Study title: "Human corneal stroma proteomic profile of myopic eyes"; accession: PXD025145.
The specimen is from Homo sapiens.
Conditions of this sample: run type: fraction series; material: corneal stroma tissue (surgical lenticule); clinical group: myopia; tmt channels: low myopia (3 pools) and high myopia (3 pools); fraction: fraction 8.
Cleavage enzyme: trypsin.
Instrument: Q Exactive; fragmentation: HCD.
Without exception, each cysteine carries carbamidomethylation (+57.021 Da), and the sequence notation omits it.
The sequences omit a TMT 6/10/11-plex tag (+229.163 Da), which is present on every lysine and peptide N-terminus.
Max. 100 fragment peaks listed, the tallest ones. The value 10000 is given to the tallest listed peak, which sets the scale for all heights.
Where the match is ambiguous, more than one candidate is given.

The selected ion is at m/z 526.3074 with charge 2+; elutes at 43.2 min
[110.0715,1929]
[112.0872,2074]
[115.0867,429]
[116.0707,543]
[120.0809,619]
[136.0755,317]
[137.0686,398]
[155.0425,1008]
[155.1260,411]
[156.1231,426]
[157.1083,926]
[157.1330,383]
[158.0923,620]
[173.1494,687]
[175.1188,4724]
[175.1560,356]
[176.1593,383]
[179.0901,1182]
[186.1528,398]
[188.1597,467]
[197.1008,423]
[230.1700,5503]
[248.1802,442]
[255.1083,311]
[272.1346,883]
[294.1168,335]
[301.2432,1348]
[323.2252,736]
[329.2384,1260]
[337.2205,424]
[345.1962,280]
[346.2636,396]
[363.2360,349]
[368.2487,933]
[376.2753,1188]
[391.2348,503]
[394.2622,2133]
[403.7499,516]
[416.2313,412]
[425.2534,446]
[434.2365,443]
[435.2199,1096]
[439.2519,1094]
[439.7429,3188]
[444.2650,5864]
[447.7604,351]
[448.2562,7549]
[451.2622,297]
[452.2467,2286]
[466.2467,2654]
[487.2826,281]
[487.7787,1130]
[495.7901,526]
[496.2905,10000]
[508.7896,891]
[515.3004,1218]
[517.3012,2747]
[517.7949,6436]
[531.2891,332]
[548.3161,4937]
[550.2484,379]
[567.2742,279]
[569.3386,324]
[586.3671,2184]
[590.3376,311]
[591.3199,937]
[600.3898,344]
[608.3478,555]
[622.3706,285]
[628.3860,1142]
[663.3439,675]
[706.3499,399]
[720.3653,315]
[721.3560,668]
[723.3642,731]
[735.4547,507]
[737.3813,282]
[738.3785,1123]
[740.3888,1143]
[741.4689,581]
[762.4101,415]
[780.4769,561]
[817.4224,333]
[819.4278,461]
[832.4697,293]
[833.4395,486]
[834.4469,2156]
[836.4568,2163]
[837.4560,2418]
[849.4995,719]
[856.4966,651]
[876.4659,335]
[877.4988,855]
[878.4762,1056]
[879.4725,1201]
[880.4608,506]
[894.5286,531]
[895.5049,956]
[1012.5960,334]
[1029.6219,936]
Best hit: no confident match
Measured neutral mass: 1050.600 Da